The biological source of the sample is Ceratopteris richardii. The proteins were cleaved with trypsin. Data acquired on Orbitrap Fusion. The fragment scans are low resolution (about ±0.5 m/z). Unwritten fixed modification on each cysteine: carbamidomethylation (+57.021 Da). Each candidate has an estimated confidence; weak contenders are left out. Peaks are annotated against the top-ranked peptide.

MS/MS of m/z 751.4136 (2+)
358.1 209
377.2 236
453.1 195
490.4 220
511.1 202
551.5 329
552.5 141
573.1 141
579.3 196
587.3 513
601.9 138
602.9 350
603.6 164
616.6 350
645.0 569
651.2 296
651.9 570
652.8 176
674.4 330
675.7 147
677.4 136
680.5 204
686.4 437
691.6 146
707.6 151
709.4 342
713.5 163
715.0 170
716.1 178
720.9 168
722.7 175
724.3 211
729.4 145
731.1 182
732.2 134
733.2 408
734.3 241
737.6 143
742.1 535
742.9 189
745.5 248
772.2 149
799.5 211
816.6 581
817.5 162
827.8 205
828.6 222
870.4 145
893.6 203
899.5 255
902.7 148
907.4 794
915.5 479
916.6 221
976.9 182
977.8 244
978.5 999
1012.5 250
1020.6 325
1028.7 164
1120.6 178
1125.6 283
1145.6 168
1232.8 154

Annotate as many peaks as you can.
377.2 is y3 +SDR; 490.4 is y4 +L; 674.4 is y6 +AI; 745.5 is y7 +A; 816.6 is y8 +A; 915.5 is y9 +V; 1028.7 is y10 +L; 587.3 is b6; 686.4 is b7 +V; 828.6 is b9 +AA; 899.5 is b10 +A; 1012.5 is b11 +I; 1125.6 is b12 +L; 799.5 is y8-NH3; 742.1 is p-H2O 2+; 817.5 is y8 isotope; 916.6 is y9 isotope

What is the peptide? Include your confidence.
ISDSALVAAAILSDR
Match confidence: almost certain, 99%

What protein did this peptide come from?
Clp R domain-containing protein (KP509_07G005700, A0A8T2UE36), residues 466 to 480.

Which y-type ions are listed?
y3, y4, y6, y7, y8, y9 and y10.

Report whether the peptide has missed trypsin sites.
No, none.